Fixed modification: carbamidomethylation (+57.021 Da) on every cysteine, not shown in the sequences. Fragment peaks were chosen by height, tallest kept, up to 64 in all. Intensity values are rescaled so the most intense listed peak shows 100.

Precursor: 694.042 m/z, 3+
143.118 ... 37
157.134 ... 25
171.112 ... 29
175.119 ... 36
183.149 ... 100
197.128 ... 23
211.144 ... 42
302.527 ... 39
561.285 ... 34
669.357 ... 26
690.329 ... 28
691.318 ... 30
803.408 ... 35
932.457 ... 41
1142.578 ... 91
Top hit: QGAEGIILGVPLELESPAMR
Match confidence: good, 90%
Mods: none; Formula: C91H154N24O29S; Intensity explained: 85%; Backbone bonds with an ion: 7 of 19; Measured neutral mass: 2079.104 Da
Peak identities:
ion	m/z
internal PL-CO	183.15
y10	1142.58
internal PL	211.14
y8	932.46
internal GI-CO	143.12
y1	175.12
y7	803.41
y5	561.29
internal GI	171.11
y6	690.33
b7	669.36
internal VP	197.13

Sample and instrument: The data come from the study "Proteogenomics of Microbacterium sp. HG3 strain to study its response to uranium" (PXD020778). Sample source (organism): Microbacterium sp. Experimental condition: strain: HG3. Enzyme: trypsin. Measured on Q Exactive HF.